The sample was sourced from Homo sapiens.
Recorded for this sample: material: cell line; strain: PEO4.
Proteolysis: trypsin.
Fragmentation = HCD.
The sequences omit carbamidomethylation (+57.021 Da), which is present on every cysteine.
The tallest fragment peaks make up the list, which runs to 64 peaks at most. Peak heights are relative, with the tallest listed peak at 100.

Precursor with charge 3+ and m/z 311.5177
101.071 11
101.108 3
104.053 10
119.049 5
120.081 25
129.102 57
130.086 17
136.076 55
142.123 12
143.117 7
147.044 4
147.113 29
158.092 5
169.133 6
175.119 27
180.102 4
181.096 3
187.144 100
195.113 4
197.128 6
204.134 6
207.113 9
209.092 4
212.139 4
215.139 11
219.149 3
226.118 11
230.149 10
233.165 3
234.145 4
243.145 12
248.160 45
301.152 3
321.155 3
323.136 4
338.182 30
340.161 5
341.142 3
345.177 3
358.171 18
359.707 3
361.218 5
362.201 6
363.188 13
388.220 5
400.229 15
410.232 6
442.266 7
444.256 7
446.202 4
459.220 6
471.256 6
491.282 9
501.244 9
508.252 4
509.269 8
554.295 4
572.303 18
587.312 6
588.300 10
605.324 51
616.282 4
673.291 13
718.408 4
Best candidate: ITINKDTK (prob. 99%)
Mass error: -2.8 ppm | Share of listed intensity explained: 54%
Fragment assignments: 101.108 (K immonium); 129.102 (y1-H2O); 130.086 (y1-NH3); 147.113 (y1); 187.144 (a2); 197.128 (b2-H2O); 215.139 (b2); 230.149 (y2-H2O); 243.145 (int(NK)); 248.160 (y2); 345.177 (y3-H2O); 358.171 (int(NKD)); 359.707 (y6^2); 363.188 (y3); 410.232 (y7^2); 442.266 (b4); 459.220 (int(NKDT)); 471.256 (int(INKD)); 491.282 (y4); 587.312 (y5-H2O); 588.300 (y5-NH3); 605.324 (y5); 718.408 (y6)